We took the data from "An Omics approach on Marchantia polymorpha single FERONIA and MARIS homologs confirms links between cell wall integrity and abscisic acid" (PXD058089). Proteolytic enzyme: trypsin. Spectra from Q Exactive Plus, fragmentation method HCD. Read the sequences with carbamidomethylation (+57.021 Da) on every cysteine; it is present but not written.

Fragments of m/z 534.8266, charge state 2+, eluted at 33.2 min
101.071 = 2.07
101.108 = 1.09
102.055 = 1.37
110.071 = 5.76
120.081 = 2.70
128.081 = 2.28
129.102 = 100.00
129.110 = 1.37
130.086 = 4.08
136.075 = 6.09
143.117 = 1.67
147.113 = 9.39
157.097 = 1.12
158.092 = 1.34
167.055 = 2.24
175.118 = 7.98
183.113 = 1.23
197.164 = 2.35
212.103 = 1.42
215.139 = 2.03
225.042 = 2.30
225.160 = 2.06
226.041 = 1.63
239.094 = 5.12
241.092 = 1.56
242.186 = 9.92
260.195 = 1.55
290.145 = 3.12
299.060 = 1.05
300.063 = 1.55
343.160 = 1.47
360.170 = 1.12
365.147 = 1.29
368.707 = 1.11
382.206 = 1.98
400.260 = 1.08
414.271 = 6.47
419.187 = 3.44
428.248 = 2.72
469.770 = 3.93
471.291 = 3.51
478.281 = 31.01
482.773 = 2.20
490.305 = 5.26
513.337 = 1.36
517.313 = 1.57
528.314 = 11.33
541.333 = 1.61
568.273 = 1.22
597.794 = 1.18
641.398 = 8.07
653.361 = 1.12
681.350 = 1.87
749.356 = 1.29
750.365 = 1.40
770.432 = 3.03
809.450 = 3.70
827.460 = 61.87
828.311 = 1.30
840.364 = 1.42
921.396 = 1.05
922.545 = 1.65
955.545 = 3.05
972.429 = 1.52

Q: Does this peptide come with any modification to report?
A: None.

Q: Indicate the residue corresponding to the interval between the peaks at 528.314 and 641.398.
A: The match is leucine or isoleucine (L/I): gap 113.084, residue mass 113.084.

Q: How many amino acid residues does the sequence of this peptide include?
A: Its length is 11 residues.

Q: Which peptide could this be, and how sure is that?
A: LKGEIGGPGLK
Confidence: 0.99
Other candidates: none in contention

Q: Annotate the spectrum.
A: y1 +K at 147.11, y2 +L at 260.20, y4 +PG at 414.27, y5 +G at 471.29, y6 +G at 528.31, y7 +I at 641.40, y8 +E at 770.43, y9 +G at 827.46, y10 +K at 955.55, y10++ at 478.28, b2 +LK at 242.19, b4 +GE at 428.25, b5 +I at 541.33, b9 at 809.45, y1-H2O at 129.10, y1-NH3 at 130.09, y10-NH3++ at 469.77, b2-NH3 at 225.16, a5 at 513.34, int GGP at 212.10, Imm-K at 101.11, Imm-E at 102.06

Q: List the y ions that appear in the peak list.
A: y1, y2, y4, y5, y6, y7, y8, y9 and y10.

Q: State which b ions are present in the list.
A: b2, b4, b5 and b9.

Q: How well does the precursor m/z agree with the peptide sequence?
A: Using the theoretical m/z of 534.8242, one obtains an error of +4.4 ppm.

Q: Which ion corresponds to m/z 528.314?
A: m/z 528.314 = y6; the last 6 residues (GGPGLK), charge 1+.